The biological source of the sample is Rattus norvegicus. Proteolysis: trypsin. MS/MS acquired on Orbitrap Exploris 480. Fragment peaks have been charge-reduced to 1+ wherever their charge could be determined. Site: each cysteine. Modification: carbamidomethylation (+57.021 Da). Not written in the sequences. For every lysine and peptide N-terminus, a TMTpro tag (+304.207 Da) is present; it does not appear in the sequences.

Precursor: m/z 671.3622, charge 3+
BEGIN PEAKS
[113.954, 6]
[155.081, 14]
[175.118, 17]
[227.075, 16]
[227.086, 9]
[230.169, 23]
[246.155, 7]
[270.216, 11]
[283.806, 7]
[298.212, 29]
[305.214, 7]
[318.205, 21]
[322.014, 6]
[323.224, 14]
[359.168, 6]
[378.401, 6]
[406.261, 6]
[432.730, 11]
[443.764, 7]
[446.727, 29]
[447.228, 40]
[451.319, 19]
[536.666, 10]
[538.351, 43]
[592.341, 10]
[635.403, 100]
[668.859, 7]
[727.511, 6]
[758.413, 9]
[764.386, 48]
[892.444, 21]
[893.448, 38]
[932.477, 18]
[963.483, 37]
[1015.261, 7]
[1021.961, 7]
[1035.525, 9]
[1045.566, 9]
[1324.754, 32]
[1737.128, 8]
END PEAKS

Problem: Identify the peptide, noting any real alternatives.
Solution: TWGDAGAAAGGGTPSK, very high, 99%

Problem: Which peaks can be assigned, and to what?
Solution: 305.214 (cleaved tag), 318.205 (y3 2+), 406.261 (b1), 451.319 (y1), 538.351 (y2), 592.341 (b2), 635.403 (y3), 764.386 (b4), 892.444 (b6), 963.483 (b7)

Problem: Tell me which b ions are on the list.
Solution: b1, b2, b4, b6 and b7.

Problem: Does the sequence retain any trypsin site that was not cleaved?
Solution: The peptide contains none.

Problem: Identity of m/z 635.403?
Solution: m/z 635.403: y3, the last 3 residues (PSK), charge 1+.

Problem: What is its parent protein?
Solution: cAMP-dependent protein kinase type II-beta regulatory subunit (Prkar2b, P12369), residues 57 to 72.